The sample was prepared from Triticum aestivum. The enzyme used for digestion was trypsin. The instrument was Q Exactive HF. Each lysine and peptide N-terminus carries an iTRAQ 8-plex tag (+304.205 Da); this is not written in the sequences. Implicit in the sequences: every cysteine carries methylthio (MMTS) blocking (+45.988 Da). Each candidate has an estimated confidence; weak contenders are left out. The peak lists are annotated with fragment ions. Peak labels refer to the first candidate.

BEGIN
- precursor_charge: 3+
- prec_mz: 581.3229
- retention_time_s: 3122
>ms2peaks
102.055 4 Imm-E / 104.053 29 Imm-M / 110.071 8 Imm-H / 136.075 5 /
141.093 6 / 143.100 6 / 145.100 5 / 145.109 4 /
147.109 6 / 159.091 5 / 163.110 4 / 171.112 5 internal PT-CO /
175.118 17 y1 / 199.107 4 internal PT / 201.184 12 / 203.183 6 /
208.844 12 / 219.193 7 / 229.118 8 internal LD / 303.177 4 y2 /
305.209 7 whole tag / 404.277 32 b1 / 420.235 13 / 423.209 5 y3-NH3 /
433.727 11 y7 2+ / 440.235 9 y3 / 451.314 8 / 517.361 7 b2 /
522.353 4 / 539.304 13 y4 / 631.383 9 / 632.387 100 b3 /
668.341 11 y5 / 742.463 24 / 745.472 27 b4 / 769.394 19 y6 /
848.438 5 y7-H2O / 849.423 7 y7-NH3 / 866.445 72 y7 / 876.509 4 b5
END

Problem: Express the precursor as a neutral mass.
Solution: Multiplying (m/z − 1.00728) by 3 gives a neutral mass of 1740.947 Da.

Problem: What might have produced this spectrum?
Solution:
- VLDIMPTEVHQR, firm, 99%

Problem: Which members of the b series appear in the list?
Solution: b1, b2, b3, b4 and b5.

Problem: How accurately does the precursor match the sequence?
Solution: Since the calculated m/z is 581.3239, the error works out to -1.8 ppm.